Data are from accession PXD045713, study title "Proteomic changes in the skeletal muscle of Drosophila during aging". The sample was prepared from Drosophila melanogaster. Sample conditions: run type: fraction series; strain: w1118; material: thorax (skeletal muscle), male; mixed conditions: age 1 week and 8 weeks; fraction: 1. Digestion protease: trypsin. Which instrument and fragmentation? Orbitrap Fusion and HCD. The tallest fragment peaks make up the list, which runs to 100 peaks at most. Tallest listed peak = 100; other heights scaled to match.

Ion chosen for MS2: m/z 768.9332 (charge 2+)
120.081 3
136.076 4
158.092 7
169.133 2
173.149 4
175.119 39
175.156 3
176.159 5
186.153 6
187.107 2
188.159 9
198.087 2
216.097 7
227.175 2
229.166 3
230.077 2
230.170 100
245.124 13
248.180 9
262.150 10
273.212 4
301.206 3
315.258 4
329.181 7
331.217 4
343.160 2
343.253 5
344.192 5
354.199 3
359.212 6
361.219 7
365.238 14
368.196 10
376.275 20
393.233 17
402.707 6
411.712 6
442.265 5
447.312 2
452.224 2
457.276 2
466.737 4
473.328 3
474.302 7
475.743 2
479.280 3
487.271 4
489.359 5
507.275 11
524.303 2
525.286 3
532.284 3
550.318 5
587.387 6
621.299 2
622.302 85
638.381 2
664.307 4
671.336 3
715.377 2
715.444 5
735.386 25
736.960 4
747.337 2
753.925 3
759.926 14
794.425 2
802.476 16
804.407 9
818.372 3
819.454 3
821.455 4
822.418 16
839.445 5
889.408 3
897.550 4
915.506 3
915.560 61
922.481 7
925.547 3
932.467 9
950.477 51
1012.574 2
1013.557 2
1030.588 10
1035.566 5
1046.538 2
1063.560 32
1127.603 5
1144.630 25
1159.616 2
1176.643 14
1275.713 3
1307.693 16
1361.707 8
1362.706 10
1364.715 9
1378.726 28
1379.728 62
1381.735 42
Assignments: Y immonium (136.076) | y1-17 (158.092) | y1 (175.119) | internal-VS (187.107) | internal-SQ-18 (198.087) | internal-SQ (216.097) | internal-LL (227.175) | internal-ND (230.077) | intact tag (230.170) | y2-17 (245.124) | y2 (262.150) | internal-ISQ (329.181) | internal-NDI (343.160) | y3-17 (344.192) | y3 (361.219) | a1 (365.238) | b1 (393.233) | internal-ISQL (442.265) | y4-17 (457.276) | y4 (474.302) | a2 (479.280) | b2 (507.275) | y5 (587.387) | b3 (622.302) | y6 (715.444) | b4 (735.386) | prec-18^2 (759.926) | a5 (794.425) | y7 (802.476) | b5-18 (804.407) | b5 (822.418) | y8-18 (897.550) | y8 (915.560) | a6 (922.481) | b6-18 (932.467) | b6 (950.477) | y9-18 (1012.574) | y9-17 (1013.557) | y9 (1030.588) | a7 (1035.566) | b7-17 (1046.538) | b7 (1063.560) | y10-17 (1127.603) | y10 (1144.630) | b8-17 (1159.616) | b8 (1176.643) | b9 (1275.713)
Peptide call: (tmt)-YNDISQLLVSR
Assignment confidence: 0.99
Not ruled out: nothing close
Molecular formula: C65[13C]4H114N17[15N]O21; Precursor mass error: +0.5 ppm; Matched intensity: 65%; Cleavages seen: 10 of 10; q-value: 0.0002; Species: Drosophila melanogaster; Observed mass: 1535.852 Da; Residues the ladder does not order: none